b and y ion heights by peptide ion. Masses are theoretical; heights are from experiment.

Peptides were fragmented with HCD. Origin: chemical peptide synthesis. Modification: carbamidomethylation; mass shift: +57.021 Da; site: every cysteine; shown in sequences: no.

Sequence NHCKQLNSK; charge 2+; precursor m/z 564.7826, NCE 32
147.113 [73] y_1, 234.145 [42] y_2, 252.109 [100] b_2, 348.188 [21] y_3, 391.192 [4] b_6^2+,
412.140 [17] b_3, 439.232 [7] y_7^2+, 461.272 [21] y_4, 491.730 [7] b_8^2+, 507.761 [71] y_8^2+,
540.235 [8] b_4, 589.330 [15] y_5, 668.293 [5] b_5, 717.425 [26] y_6, 781.377 [13] b_6,
877.456 [72] y_7, 895.420 [11] b_7, 982.452 [9] b_8

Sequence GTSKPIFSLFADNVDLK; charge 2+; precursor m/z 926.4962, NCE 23
147.113 [4] y_1, 260.197 [32] y_2, 374.203 [14] b_4, 375.224 [7] y_3, 584.340 [11] b_6,
588.335 [15] y_5, 703.362 [5] y_6, 731.409 [12] b_7, 739.898 [8] y_13^2+, 774.399 [9] y_7,
796.901 [7] b_15^2+, 803.946 [12] y_14^2+, 818.441 [6] b_8, 847.462 [11] y_15^2+, 853.443 [5] b_16^2+,
921.468 [13] y_8, 931.525 [8] b_9, 1034.552 [7] y_9, 1078.593 [8] b_10, 1121.584 [16] y_10,
1149.630 [2] b_11, 1264.657 [9] b_12, 1268.652 [15] y_11, 1378.700 [3] b_13, 1381.736 [4] y_12,
1477.769 [5] b_14, 1478.789 [100] y_13, 1592.796 [22] b_15, 1705.880 [4] b_16

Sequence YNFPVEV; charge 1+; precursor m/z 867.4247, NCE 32
247.129 [22] y_2, 278.114 [90] b_2, 346.197 [8] y_3, 425.182 [18] b_3, 443.250 [100] y_4,
522.235 [7] b_4, 590.318 [36] y_5, 621.303 [4] b_5, 750.346 [4] b_6